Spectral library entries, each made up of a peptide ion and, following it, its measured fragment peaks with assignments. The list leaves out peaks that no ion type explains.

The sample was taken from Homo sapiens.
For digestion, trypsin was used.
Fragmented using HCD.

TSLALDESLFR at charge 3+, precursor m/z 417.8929
102.056 = 40 immonium E;
120.081 = 51 immonium F;
157.134 = 29 int. LA-CO;
158.093 = 12 y1-NH3;
161.093 = 21 a2;
171.077 = 11 b2-H2O;
173.129 = 43 int. SL-CO;
175.120 = 64 y1;
183.113 = 4 int. SL-H2O;
185.129 = 22 int. LA;
189.088 = 22 b2;
199.072 = 5 int. ES-H2O;
201.124 = 24 int. SL;
217.082 = 10 int. ES;
218.139 = 6 y3^2;
229.119 = 9 int. LD;
245.077 = 15 int. DE;
254.151 = 8 int. SLA-H2O;
272.160 = 9 int. SLA;
284.162 = 45 b3-H2O;
300.156 = 6 int. ALD;
302.172 = 29 b3;
305.162 = 23 y2-NH3;
322.188 = 100 y2;
345.215 = 5 a4;
355.198 = 9 b4-H2O;
373.211 = 32 b4;
413.242 = 5 int. LALD;
435.273 = 61 y3;
468.288 = 10 b5-H2O;
486.295 = 5 b5;
522.305 = 82 y4;
601.321 = 5 b6;
633.338 = 20 y5-H2O;
651.349 = 24 y5;
748.365 = 12 y6-H2O;
766.376 = 13 y6;
861.443 = 4 y7-H2O;
879.462 = 5 y7
How sure: confident

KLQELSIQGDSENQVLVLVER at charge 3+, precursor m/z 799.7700
101.072 = 27 immonium Q;
102.056 = 16 immonium E;
175.119 = 66 y1;
287.136 = 9 y2-NH3;
304.162 = 21 y2;
371.193 = 12 int. LQE;
403.232 = 23 y3;
516.314 = 45 y4;
612.375 = 19 b5;
615.385 = 49 y5;
699.411 = 13 b6;
728.467 = 100 y6;
812.495 = 14 b7;
827.538 = 50 y7;
940.559 = 16 b8;
955.598 = 12 y8;
1112.599 = 8 b10
How sure: confident

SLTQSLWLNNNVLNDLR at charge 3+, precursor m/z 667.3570
101.071 = 10 immonium Q;
159.092 = 45 immonium W;
173.128 = 100 a2;
175.119 = 34 y1;
201.123 = 41 b2;
288.203 = 62 y2;
412.217 = 7 b4-H2O;
517.273 = 45 y4;
613.317 = 7 b6-NH3;
729.417 = 11 y6;
843.457 = 14 y7;
1054.516 = 11 y9-NH3;
1071.550 = 11 y9
How sure: confident